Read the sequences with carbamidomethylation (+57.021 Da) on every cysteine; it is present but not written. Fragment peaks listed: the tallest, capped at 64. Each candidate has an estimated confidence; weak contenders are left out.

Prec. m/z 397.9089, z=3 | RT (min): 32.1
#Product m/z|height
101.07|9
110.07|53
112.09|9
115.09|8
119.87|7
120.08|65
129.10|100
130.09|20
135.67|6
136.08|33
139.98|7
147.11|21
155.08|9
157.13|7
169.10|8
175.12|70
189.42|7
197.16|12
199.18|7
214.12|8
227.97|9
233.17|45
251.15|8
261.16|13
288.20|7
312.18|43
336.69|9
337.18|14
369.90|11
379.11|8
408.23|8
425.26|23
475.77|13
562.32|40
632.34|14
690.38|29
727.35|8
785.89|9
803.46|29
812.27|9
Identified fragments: y1 +R = 175.12 | y2 +H = 312.18 | y3 +I = 425.26 | y4 +H = 562.32 | y5 +Q = 690.38 | y6 +L = 803.46 | y7++ +F = 475.77 | y3-NH3 = 408.23 | y5-NH3++ = 337.18 | int. LF-CO = 233.17 | int. HI = 251.15 | int. LF = 261.16 | imm Q = 101.07 | imm H = 110.07 | imm R-NH3 = 112.09 | imm F = 120.08
Potential peptides:
1. KLFLQHIHR	very strong, 99%
PTMs: none; Formula: C56H90N18O11; Precursor error: +1.0 ppm; Bond coverage: 7 of 8; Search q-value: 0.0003; From protein: Rho GTPase-activating protein 35 (ARHGAP35, Q9NRY4); Location: 319-327; Protein's organism: Homo sapiens; Observed mass: 1190.705 Da; Order not fixed by the main ion series: K1-L2

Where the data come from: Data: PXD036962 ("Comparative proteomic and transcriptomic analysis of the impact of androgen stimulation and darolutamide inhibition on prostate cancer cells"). Material from Homo sapiens was analysed. Recorded for this sample: strain: VCaP; material: prostate cancer cell line. The peptides come from proteins digested with trypsin. Recorded with HCD fragmentation (instrument: Q Exactive Plus).